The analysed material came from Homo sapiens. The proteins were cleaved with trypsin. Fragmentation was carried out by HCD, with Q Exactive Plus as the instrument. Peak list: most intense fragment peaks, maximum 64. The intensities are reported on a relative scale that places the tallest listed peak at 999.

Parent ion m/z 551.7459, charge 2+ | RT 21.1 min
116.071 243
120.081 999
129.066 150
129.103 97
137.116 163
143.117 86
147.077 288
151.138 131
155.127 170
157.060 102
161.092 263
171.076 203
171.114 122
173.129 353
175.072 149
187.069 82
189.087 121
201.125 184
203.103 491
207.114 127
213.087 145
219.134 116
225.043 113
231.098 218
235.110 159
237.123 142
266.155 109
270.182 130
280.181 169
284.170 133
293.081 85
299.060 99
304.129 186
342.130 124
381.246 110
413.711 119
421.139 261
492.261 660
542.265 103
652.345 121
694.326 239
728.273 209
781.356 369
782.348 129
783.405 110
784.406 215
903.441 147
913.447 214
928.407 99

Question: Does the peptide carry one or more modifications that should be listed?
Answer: Yes. Reportable: a SILAC label on K10.

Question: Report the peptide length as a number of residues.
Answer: Its length is 10 residues.

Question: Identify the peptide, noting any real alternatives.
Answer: SSFSSDPDEK[Label:2H(4)] (99%)

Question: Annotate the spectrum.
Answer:
y1	151.14
y2	280.18
y4	492.26
y6	694.33
y7	781.36
b2	175.07
b2-H2O	157.06
b3-H2O	304.13
a2	147.08
internal PDE	342.13
F immonium	120.08

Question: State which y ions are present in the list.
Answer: y1, y2, y4, y6 and y7.

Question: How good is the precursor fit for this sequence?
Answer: The m/z calculates to 551.7455, so the error is +0.8 ppm.